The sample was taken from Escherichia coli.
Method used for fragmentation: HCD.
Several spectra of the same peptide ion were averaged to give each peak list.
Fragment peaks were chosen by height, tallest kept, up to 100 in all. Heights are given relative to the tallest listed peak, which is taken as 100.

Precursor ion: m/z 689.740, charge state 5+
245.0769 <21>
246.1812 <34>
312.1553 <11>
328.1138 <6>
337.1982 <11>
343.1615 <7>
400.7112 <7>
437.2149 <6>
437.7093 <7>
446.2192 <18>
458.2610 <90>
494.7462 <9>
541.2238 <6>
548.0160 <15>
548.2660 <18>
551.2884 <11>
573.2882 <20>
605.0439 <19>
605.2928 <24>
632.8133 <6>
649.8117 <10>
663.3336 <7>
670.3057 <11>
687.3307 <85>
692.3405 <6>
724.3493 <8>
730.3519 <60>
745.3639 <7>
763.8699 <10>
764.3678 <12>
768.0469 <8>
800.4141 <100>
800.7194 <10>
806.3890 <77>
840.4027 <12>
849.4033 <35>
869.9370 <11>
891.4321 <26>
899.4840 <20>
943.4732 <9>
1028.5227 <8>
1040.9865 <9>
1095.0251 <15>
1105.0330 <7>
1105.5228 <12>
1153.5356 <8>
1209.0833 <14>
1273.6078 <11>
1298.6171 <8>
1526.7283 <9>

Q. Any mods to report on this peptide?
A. Nope.

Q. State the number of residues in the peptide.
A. Number of residues: 30.

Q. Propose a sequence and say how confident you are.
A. {"HAKPEEQAPIYSHIHFTSDLDEVLNDPDVK": 0.99}

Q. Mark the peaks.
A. {"245.0769": "internal-DE", "246.1812": "y2", "312.1553": "internal-PDV", "328.1138": "internal-DPD", "337.1982": "b3", "343.1615": "internal-LND", "400.7112": "y7^2+", "437.2149": "b8-H2O^2+", "437.7093": "b8-NH3^2+", "446.2192": "b8^2+", "458.2610": "y4", "494.7462": "b9^2+", "551.2884": "b10^2+", "573.2882": "y5", "670.3057": "y6-NH3", "687.3307": "y6", "692.3405": "b6", "730.3519": "b19^3+", "768.0469": "b20^3+", "800.4141": "y7", "806.3890": "b21^3+", "849.4033": "b22^3+", "869.9370": "b15^2+", "891.4321": "b8", "899.4840": "y8", "943.4732": "b16^2+", "1028.5227": "y9", "1095.0251": "b19^2+", "1209.0833": "b21^2+", "1273.6078": "b22^2+"}

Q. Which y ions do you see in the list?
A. y2, y4, y5, y6, y7, y8 and y9.

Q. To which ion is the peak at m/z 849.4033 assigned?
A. You are looking at b22^3+ at m/z 849.4033, which corresponds to the first 22 residues (HAKPEEQAPIYSHIHFTSDLDE), charge 3+.